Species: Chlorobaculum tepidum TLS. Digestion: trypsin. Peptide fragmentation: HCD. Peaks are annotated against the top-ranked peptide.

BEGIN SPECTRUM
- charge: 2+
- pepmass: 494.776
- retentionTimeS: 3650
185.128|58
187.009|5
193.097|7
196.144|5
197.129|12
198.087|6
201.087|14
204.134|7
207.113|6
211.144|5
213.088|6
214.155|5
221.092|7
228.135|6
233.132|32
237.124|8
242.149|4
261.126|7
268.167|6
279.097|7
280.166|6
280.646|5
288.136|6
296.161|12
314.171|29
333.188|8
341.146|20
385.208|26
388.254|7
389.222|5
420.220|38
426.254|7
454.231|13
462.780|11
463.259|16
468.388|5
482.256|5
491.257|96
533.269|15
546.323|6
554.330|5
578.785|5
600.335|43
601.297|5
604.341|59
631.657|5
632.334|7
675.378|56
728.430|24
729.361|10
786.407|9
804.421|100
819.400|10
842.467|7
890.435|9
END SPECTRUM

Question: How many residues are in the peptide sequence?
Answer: Peptide length = 10 residues.

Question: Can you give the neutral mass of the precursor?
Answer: 987.537 Da, found by subtracting 1.00728 from the m/z and multiplying the difference by 2.

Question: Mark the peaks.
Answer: y8 = 804.42 | y5 = 491.26 | y6 = 604.34 | b2 = 185.13 | y7 = 675.38 | y4 = 420.22 | b3 = 314.17 | b4 = 385.21 | internal EA = 201.09 | b3-H2O = 296.16 | y8-H2O = 786.41 | y5-H2O++ = 237.12 | y3 = 333.19

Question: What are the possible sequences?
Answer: AIEAIASTGR (confidence 99%)

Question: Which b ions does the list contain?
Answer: b2, b3 and b4.

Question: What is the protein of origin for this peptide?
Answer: Small ribosomal subunit protein uS2 (rpsB, Q8KBK6), residues 57 to 66.